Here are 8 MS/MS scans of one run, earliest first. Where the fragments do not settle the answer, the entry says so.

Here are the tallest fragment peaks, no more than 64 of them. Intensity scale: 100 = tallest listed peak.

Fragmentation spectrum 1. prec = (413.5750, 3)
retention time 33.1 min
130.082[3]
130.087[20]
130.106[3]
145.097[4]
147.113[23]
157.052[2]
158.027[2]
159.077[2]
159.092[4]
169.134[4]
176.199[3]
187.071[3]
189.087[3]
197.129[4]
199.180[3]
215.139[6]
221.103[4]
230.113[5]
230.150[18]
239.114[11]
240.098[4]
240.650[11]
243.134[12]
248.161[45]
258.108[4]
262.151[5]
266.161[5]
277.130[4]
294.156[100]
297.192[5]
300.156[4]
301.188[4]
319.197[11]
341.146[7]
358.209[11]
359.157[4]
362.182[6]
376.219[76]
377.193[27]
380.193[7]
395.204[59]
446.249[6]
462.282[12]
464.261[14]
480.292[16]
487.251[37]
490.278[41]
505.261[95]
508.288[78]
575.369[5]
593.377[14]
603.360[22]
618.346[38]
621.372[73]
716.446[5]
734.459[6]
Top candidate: K[+27.9949]HTLIIEGATK (confidence 0.85); alternatively something else (confidence 0.15)
Modifications: formylation on K1
Calculated monoisotopic mass: 1237.7030 Da
Mass error: +0.1 ppm
Share of listed intensity explained: 89%
Cleavages seen: 9 of 10
Neutral mass: 1237.703 Da
What each peak is: 147.113 (y1), 248.161 (y2), 319.197 (y3), 376.219 (y4), 505.261 (y5), 618.346 (y6), 294.156 (b2), 395.204 (b3), 508.288 (b4), 621.372 (b5), 734.459 (b6), 130.087 (y1-NH3), 230.150 (y2-H2O), 301.188 (y3-H2O), 358.209 (y4-H2O), 487.251 (y5-H2O), 277.130 (b2-NH3), 377.193 (b3-H2O), 490.278 (b4-H2O), 603.360 (b5-H2O), 716.446 (b6-H2O), 266.161 (a2), 480.292 (a4), 593.377 (a5), 159.077 (EG-CO internal), 187.071 (EG internal), 197.129 (TL-H2O internal), 215.139 (TL internal), 221.103 (HT-H2O internal), 230.113 (GAT internal), 239.114 (HT internal), 240.098 (EGA-H2O internal), 243.134 (IE internal), 258.108 (EGA internal), 300.156 (IEG internal), 359.157 (EGAT internal)

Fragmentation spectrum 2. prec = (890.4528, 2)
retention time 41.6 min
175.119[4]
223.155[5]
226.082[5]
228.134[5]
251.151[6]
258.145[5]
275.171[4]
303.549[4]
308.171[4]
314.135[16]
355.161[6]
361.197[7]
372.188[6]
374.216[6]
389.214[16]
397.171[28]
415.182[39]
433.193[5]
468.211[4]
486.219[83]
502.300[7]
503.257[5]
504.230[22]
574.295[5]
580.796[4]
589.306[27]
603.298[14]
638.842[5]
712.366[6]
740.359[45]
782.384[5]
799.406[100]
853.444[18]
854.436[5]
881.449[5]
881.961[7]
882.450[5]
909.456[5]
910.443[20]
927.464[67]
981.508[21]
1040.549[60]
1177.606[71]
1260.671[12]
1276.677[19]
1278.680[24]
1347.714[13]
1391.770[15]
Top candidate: [+27.9949]-TTTTAVHIQPAQEQAR (confidence 0.85); alternatively something else (confidence 0.15)
Modifications: formylation on the N-terminus
Calculated monoisotopic mass: 1778.8911 Da
Mass error: -0.0 ppm
Share of listed intensity explained: 81%
Cleavages seen: 9 of 15
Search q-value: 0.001
Neutral mass: 1778.891 Da
What each peak is: 175.119 (y1), 374.216 (y3), 503.257 (y4), 799.406 (y7), 927.464 (y8), 1040.549 (y9), 1177.606 (y10), 589.306 (y10²⁺), 1276.677 (y11), 638.842 (y11²⁺), 1347.714 (y12), 433.193 (b4), 504.230 (b5), 603.298 (b6), 740.359 (b7), 853.444 (b8), 981.508 (b9), 782.384 (y7-NH3), 909.456 (y8-H2O), 910.443 (y8-NH3), 580.796 (y10-NH3²⁺), 314.135 (b3-H2O), 415.182 (b4-H2O), 486.219 (b5-H2O), 712.366 (a7), 881.449 (parent-H2O²⁺), 223.155 (HI-CO internal), 251.151 (HI internal), 308.171 (AVH internal)

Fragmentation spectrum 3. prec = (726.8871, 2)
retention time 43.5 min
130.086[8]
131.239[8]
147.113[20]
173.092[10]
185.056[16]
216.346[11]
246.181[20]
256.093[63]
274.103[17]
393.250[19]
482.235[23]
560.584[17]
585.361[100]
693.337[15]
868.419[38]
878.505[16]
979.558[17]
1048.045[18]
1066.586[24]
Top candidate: DSALSTHK[+27.9949]PIEVK (confidence 0.90)
Modifications: formylation on K8
Calculated monoisotopic mass: 1451.7620 Da
Mass error: -1.6 ppm
Share of listed intensity explained: 79%
Cleavages seen: 7 of 12
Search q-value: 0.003
Neutral mass: 1451.760 Da
What each peak is: 147.113 (y1), 246.181 (y2), 585.361 (y5), 878.505 (y7), 979.558 (y8), 1066.586 (y9), 274.103 (b3), 868.419 (b8), 130.086 (y1-NH3), 185.056 (b2-H2O), 256.093 (b3-H2O), 482.235 (STHK[+27.9949] internal)

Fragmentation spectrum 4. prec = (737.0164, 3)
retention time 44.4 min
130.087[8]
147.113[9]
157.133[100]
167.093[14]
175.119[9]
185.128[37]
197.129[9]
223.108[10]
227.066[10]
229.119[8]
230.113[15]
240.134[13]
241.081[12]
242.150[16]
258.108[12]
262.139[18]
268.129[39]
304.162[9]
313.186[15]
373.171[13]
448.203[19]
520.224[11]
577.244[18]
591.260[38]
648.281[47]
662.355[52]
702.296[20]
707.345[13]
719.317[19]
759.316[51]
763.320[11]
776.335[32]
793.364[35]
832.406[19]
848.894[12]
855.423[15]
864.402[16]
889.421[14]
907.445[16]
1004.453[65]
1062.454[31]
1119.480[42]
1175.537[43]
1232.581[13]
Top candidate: ALQEAH[+57.0215]QQALDDLQAEEDK (confidence 0.35); alternatively ALQEAHQQALDDLQAEE[+57.0215]DK (confidence 0.15); alternatively ALQEAHQQALDD[+57.0215]LQAEEDK (confidence 0.15); alternatively ALQEAHQQALDDLQAE[+57.0215]EDK (confidence 0.05); alternatively something else (confidence 0.30)
Too few site-determining ions to place the modification firmly.
Neutral mass: 2208.027 Da
What each peak is, assuming the first: 147.113 (y1), 262.139 (y2), 520.224 (y4), 591.260 (y5), 719.317 (y6), 832.406 (y7), 1062.454 (y9), 1175.537 (y10), 848.894 (y14²⁺), 185.128 (b2), 313.186 (b3), 707.345 (b6), 130.087 (y1-NH3), 373.171 (y3-H2O), 702.296 (y6-NH3), 1004.453 (y17-NH3²⁺), 157.133 (a2), 229.119 (LD internal), 230.113 (QE-CO internal), 242.150 (LQ internal), 258.108 (QE internal)

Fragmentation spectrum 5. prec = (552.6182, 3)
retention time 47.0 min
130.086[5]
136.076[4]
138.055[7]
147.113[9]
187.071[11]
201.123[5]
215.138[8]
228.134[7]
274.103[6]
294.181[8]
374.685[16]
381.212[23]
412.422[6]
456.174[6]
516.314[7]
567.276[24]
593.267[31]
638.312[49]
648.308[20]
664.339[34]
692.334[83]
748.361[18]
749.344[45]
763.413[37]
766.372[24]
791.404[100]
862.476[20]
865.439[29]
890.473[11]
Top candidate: [+57.0215]-YRDTVVVQAGESFK (confidence 0.65); alternatively something else (confidence 0.35)
Neutral mass: 1654.833 Da
What each peak is: 147.113 (y1), 294.181 (y2), 381.212 (y3), 567.276 (y5), 638.312 (y6), 766.372 (y7), 865.439 (y8), 593.267 (b4), 692.334 (b5), 791.404 (b6), 890.473 (b7), 130.086 (y1-NH3), 748.361 (y7-H2O), 749.344 (y7-NH3), 374.685 (y7-H2O²⁺), 664.339 (a5), 763.413 (a6), 862.476 (a7), 187.071 (GE internal), 201.123 (TV internal), 228.134 (VQ internal), 274.103 (GES internal), 136.076 (immonium Y)

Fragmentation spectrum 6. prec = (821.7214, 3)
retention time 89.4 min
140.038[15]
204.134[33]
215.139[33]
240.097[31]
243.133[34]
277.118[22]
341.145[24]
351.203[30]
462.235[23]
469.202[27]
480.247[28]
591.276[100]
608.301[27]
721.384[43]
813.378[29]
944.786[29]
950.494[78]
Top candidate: unknown
Neutral mass: 2462.142 Da

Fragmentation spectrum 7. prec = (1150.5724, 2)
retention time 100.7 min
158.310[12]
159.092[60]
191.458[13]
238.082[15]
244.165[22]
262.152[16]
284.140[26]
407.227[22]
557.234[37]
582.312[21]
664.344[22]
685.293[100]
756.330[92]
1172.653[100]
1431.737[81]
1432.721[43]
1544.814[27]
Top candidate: [+57.0215]-SPWEQAIGSDPELLEALYPK (confidence 0.40); alternatively something else (confidence 0.60)
Neutral mass: 2299.130 Da
What each peak is: 244.165 (y2), 407.227 (y3), 1172.653 (y10), 1431.737 (y13), 1544.814 (y14), 557.234 (b4), 685.293 (b5), 756.330 (b6), 284.140 (PW internal), 582.312 (PELLE internal), 159.092 (immonium W)

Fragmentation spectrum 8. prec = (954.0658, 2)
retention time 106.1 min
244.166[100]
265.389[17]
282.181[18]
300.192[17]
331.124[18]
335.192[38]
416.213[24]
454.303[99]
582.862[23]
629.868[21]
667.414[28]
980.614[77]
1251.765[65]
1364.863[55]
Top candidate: AGDSIVLSAISILGK[+27.9949]PLPK (confidence 0.40); alternatively something else (confidence 0.60)
Neutral mass: 1906.117 Da
What each peak is: 244.166 (y2), 454.303 (y4), 667.414 (y6), 980.614 (y9), 1251.765 (y12), 1364.863 (y13), 331.124 (b4), 282.181 (SIV-H2O internal), 300.192 (SIV internal)

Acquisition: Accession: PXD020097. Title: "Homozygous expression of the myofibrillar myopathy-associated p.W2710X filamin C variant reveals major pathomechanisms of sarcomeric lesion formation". organism=Mus musculus. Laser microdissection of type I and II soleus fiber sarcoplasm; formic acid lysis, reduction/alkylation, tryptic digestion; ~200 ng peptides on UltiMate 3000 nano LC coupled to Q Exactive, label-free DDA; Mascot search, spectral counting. Conditions of this sample: material: soleus muscle fiber sarcoplasm, laser-microdissected; extract: tryptic digest. Protease used: trypsin. MS used: Q Exactive.